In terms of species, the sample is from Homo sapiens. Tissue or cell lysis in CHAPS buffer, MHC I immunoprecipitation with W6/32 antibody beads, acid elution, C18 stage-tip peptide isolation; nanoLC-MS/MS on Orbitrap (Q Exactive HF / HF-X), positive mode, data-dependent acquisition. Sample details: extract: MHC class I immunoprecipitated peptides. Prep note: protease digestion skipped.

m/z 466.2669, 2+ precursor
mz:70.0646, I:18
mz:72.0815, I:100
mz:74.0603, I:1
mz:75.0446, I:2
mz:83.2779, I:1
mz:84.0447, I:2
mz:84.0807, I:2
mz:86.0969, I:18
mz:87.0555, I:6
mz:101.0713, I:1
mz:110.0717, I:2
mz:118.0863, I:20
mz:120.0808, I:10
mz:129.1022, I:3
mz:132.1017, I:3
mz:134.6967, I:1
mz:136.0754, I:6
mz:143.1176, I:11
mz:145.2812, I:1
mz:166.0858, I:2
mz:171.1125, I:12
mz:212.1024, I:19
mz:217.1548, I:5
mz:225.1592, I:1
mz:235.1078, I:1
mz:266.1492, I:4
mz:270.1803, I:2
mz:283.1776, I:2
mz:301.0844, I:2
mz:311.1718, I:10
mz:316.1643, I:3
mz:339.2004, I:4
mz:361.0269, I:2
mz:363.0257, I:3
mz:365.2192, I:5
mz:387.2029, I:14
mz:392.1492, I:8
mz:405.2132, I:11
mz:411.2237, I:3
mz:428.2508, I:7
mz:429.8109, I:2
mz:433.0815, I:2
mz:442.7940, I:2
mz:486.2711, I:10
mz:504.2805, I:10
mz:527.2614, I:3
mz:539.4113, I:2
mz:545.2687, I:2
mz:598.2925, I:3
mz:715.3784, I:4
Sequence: VAVSFPNVV [confident]
Mods: none | Calculated monoisotopic mass: 930.5175 Da | Precursor mass error: +1.9 ppm | Explained intensity: 72% | Bond coverage: 5 of 8 | Protein match: Protein AF-10 (MLLT10, P55197) | Position in protein: 574-582 | Organism: Homo sapiens | Observed mass: 930.519 Da | Order not shown by the fragments: V1-A2, S4-F5, P6-N7
Matched peaks: 118.0863: y1 | 217.1548: y2 | 428.2508: y4 | 171.1125: b2 | 270.1803: b3 | 504.2805: b5 | 715.3784: b7 | 411.2237: y4-NH3 | 339.2004: b4-H2O | 486.2711: b5-H2O | 143.1176: a2 | 212.1024: internal PN | 235.1078: internal SF | 311.1718: internal PNV | 405.2132: internal AVSF | 70.0646: immonium P | 72.0815: immonium V | 87.0555: immonium N | 120.0808: immonium F